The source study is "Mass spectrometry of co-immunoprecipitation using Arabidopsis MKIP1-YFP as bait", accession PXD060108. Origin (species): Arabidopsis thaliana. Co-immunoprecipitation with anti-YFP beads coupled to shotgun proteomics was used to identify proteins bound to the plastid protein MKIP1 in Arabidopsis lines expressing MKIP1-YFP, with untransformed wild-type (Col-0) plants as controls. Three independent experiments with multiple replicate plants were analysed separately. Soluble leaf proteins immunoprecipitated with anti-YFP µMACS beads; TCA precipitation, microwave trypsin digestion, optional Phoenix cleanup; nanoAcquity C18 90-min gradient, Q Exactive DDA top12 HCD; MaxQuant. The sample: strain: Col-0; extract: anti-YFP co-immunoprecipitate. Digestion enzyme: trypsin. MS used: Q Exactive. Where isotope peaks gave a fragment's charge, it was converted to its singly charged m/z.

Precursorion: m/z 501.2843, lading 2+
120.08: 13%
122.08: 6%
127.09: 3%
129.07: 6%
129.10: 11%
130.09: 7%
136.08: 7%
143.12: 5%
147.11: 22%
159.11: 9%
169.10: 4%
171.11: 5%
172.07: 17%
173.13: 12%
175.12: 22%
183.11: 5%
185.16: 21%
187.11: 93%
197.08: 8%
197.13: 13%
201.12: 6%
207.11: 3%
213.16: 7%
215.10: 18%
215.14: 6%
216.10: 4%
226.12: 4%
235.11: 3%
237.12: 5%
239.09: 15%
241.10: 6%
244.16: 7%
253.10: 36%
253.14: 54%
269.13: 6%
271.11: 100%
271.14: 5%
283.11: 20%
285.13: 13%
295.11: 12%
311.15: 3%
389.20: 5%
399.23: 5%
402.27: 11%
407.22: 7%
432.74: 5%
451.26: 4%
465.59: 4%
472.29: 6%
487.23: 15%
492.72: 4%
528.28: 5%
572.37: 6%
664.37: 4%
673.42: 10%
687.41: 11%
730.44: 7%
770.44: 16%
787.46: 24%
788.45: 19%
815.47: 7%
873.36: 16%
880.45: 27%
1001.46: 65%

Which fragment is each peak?
147.11 [y1+], 402.27 [y4+], 572.37 [y6+], 673.42 [y7+], 787.46 [y8+], 215.10 [b2+], 129.10 [y1-H2O+], 130.09 [y1-NH3+], 770.44 [y8-NH3+], 187.11 [a2+]

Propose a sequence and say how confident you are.
DVNTAVAAIK
Confidence: 99%

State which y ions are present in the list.
y1, y4, y6, y7 and y8.

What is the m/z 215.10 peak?
m/z 215.10 = b2+; the first 2 residues (DV), charge 1+.

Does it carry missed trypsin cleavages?
No site was missed.

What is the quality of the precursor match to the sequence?
A theoretical m/z of 501.2849 puts the error at -1.3 ppm.